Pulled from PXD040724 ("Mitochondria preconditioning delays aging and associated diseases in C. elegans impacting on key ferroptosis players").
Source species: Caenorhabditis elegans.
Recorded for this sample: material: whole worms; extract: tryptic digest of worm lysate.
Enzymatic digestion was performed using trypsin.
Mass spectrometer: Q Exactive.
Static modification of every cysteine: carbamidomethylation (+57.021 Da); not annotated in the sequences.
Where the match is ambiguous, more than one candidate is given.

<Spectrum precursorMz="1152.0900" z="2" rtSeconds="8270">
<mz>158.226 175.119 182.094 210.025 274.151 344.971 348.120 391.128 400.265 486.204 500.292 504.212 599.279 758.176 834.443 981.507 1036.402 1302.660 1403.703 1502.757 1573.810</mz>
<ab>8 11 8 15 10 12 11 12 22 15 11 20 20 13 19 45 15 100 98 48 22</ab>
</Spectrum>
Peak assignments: 1302.660 [y13]; 1403.703 [y14]; 1502.757 [y15]; 1573.810 [y16]; 391.128 [b3]; 504.212 [b4]; 486.204 [b4-H2O]; 599.279 [b5-H2O]; 500.292 [internal CLIL]
Suggested sequence: ETCLILAVTPANSDLATSDALK
Posterior probability: 90%
Runners-up: none close
Mods: only the fixed ones
Monoisotopic mass: 2302.1726 Da
Backbone bonds with an ion: 6 of 21
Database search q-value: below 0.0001
Protein: Dynamin (dyn-1, P39055)
Location: 169-190
Taxon: Caenorhabditis elegans
Order taken from the database: E1-C3, P10-K22